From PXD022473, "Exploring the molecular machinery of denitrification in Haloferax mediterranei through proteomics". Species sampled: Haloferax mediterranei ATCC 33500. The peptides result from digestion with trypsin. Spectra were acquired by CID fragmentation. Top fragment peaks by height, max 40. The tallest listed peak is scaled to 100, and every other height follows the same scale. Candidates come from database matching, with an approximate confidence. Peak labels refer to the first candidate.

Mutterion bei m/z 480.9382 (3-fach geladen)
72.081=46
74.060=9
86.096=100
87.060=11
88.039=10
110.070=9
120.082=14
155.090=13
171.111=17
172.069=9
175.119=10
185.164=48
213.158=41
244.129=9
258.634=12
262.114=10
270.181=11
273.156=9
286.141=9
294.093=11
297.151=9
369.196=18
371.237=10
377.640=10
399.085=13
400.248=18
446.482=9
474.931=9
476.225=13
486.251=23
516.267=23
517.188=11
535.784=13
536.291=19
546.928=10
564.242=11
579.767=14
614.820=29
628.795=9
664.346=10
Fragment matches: 175.12 is y1 | 369.20 is y3 | 516.27 is y4 | 258.63 is y4++ | 486.25 is y9++ | 535.78 is y10++ | 614.82 is y12++ | 664.35 is y13++ | 213.16 is b2 | 185.16 is a2 | 474.93 is prec-H2O+++ | 171.11 is internal AV | 270.18 is internal VGL | 72.08 is imm. V | 86.10 is imm. L/I | 88.04 is imm. D | 110.07 is imm. H | 120.08 is imm. F
Rank 1: LVSAVGLDGIFGHR
Estimated probability: 90%
Modified residues: none
Molecular formula: C65H105N19O18
Theoretical neutral mass: 1439.7885 Da
Mass error: +3.0 ppm
Share of listed intensity explained: 65%
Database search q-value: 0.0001
Order not shown by the fragments: S3-A4, G6-I10, G12-H13